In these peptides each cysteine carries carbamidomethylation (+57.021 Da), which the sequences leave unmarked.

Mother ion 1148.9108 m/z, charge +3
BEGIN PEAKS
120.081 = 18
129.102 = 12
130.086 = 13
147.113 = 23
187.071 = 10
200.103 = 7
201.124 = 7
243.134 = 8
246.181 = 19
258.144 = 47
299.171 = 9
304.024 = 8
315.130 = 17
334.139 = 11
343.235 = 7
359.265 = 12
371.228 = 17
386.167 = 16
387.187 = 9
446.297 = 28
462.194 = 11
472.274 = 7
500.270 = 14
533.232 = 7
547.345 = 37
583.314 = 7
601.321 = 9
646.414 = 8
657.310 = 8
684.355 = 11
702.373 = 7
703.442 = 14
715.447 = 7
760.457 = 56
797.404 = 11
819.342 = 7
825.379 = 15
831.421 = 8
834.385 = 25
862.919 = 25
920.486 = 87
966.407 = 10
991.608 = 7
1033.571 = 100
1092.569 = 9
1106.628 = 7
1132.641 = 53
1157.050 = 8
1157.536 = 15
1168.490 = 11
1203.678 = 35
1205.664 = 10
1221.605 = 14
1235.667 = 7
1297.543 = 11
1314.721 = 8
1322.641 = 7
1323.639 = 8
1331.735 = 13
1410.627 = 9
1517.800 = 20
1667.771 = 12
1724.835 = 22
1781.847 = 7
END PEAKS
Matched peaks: 147.11 (y1 +K) | 246.18 (y2 +V) | 359.27 (y3 +L) | 446.30 (y4 +S) | 547.35 (y5 +T) | 646.41 (y6 +V) | 703.44 (y7 +G) | 760.46 (y8 +G) | 920.49 (y9 +C) | 1033.57 (y10 +L) | 1132.64 (y11 +V) | 1203.68 (y12 +A) | 1331.74 (y13 +Q) | 1517.80 (y15 +GE) | 258.14 (b3 +SGI) | 371.23 (b4 +I) | 500.27 (b5 +E) | 601.32 (b6 +T) | 702.37 (b7 +T) | 1092.57 (b10 +FKD) | 1221.61 (b11 +E) | 1322.64 (b12 +T) | 1667.77 (b15 +ETD) | 834.39 (b15²⁺) | 1157.05 (b21²⁺) | 129.10 (y1-H2O) | 130.09 (y1-NH3) | 1314.72 (y13-NH3) | 583.31 (b6-H2O) | 684.36 (b7-H2O) | 831.42 (b8-H2O) | 825.38 (b15-H2O²⁺) | 343.24 (a4) | 472.27 (a5) | 187.07 (int GE) | 200.10 (int QA) | 201.12 (int VT) | 243.13 (int IE) | 299.17 (int QAV) | 315.13 (int GEQ) | 334.14 (int FGE) | 386.17 (int GEQA) | 120.08 (imm. F) | 1323.64 (b12 isotope)
Peptide candidates:
1) SGIIETTFKDETETDLFGEQAVLCGGVTSLVK [0.99]
Molecular formula: C150H242N36O54S | Monoisotopic mass: 3443.7018 Da | Error: +2.5 ppm | Share of listed intensity explained: 81% | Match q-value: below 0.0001

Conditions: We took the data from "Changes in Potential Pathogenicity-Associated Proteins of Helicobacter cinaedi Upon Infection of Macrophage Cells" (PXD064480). Taxonomy: Helicobacter cinaedi CCUG 18818 = ATCC BAA-847. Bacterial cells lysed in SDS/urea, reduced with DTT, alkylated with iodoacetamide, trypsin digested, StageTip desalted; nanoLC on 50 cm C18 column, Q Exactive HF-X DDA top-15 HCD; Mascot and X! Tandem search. Sample details: strain: ATCC BAA-847. The proteins had been digested by trypsin.